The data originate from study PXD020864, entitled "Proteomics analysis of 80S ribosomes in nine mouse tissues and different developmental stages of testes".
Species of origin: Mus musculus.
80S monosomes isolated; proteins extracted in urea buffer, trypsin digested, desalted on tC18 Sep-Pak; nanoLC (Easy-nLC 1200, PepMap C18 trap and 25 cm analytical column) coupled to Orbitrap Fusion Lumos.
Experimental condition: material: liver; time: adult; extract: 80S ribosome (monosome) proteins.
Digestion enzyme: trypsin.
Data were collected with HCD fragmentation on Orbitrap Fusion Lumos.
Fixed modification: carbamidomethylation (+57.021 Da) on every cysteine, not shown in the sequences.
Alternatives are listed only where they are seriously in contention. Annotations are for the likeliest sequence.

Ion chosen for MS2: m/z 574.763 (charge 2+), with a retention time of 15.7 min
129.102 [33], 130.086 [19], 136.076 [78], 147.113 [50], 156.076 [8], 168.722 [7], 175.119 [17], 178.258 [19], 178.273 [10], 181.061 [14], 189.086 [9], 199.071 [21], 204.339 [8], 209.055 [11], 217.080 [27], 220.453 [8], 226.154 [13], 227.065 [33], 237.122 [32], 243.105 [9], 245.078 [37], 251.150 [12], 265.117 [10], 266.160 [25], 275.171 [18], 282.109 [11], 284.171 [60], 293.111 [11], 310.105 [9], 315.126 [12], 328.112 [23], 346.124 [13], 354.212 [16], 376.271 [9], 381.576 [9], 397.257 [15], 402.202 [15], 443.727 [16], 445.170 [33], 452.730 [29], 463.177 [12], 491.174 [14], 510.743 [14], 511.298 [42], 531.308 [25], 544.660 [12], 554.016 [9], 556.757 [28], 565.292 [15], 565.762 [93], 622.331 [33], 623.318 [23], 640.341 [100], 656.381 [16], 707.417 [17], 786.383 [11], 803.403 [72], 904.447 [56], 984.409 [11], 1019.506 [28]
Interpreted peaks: y1+ +K (147.113); y2+ +H (284.171); y3+ +L (397.257); y4+ +N (511.298); y5+ +E (640.341); y6+ +Y (803.403); y6++ (402.202); y7+ +T (904.447); y7++ (452.730); b2+ +ED (245.078); b3+ +T (346.124); y1-H2O+ (129.102); y1-NH3+ (130.086); y2-H2O+ (266.160); y5-H2O+ (622.331); y5-NH3+ (623.318); y6-NH3+ (786.383); y7-H2O++ (443.727); b2-H2O+ (227.065); b3-H2O+ (328.112); b4-H2O+ (491.174); b8-H2O+ (984.409); a2+ (217.080); parent-H2O++ (565.762); internal TY-CO (237.122); internal LH (251.150); internal TY (265.117); internal YE (293.111); imm(Y) (136.076)
Best match: EDTYENLHK
Confidence: 0.99
Chemical formula: C49H73N13O19
Calculated monoisotopic mass: 1147.5146 Da
Matched intensity: 69%
Backbone bonds with an ion: 7 of 8
Source protein: Transferrin receptor protein 2 (Tfr2, Q9JKX3)
Position in protein: 596-604
Organism: Mus musculus
Measured neutral mass: 1147.511 Da